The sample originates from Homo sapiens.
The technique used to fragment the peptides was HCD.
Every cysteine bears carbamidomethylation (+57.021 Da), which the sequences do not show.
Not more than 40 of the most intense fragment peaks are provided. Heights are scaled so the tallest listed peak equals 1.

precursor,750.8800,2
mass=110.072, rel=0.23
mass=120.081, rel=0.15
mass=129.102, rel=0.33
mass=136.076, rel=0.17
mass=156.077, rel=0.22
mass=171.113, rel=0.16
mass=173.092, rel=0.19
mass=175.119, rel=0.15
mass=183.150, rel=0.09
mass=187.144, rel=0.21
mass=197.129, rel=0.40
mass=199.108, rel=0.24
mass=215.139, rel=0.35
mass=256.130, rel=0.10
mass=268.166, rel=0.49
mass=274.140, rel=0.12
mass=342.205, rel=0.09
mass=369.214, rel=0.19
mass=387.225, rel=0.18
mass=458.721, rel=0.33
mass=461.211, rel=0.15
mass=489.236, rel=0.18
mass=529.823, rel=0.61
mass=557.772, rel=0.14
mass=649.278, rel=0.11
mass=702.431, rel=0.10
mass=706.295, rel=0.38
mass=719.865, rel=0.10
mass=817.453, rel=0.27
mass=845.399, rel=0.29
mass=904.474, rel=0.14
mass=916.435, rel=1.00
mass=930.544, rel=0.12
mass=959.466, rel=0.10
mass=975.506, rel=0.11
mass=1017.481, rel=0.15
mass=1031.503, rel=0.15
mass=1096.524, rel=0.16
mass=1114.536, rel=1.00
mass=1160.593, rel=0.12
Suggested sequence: LTATPTPLGGMTGFH
Confidence: 99%
Not ruled out: none
Modified residues: none
Formula: C67H105N17O20S
Precursor mass error: +0.8 ppm
Matched intensity: 68%
Bond coverage: 8 of 14
Organism: Homo sapiens
Residues whose order the peaks leave open: L1-T2, A3-T4, P7-L8, G10-M11, T12-F14
Assigned peaks: 110.072 = Imm-H, 120.081 = Imm-F, 156.077 = y1, 171.113 = internal LG, 173.092 = internal TA, 187.144 = a2, 197.129 = b2-H2O, 199.108 = internal TP, 215.139 = b2, 256.130 = internal TAT-H2O, 268.166 = b3-H2O, 274.140 = internal TAT, 369.214 = b4-H2O, 387.225 = b4, 458.721 = y9 2+, 461.211 = y4, 557.772 = y11 2+, 649.278 = y6, 706.295 = y7, 916.435 = y9, 1017.481 = y10, 1096.524 = y11-H2O, 1114.536 = y11